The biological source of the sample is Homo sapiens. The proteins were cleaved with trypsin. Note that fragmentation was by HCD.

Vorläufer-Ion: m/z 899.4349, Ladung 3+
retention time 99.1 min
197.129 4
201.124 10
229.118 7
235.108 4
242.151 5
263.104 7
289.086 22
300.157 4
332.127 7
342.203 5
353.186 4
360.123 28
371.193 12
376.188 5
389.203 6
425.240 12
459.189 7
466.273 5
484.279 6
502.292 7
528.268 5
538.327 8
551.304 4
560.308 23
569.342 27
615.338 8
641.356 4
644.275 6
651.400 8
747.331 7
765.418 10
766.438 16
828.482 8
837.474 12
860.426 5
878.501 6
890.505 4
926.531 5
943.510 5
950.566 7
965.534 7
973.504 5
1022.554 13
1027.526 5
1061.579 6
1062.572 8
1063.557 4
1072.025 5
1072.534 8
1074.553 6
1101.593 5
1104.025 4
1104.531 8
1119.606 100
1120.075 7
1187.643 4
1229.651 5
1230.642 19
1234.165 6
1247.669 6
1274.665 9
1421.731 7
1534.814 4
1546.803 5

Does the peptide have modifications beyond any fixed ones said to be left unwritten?
Yes, it has acetylation on the N-terminus.

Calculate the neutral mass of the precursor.
2695.283 Da, which is the difference m/z − 1.00728 multiplied by 3.

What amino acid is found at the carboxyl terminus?
R, arginine.

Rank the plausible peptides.
  (ac)-MDAVNAFNQELFSLMDMKPPISR, probability 0.99

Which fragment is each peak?
ion	m/z
y5	569.342
y7	828.482
y8	943.510
y9	1074.553
y10	1187.643
y11	1274.665
y12	1421.731
y13	1534.814
b2	289.086
b3	360.123
b4	459.189
b6	644.275
a3	332.127
internal-QEL-H2O	353.186
internal-QEL	371.193
Further peaks fit a co-eluting peptide: ISTSLPVLDLIDAIQPGSINYDLLK/3 at m/z 900.17, with b2 201.124, b4 389.203, b5 502.292, y6 765.418, y7 878.501, y8 965.534, y9 1022.554, y10 1119.606, y11 1247.669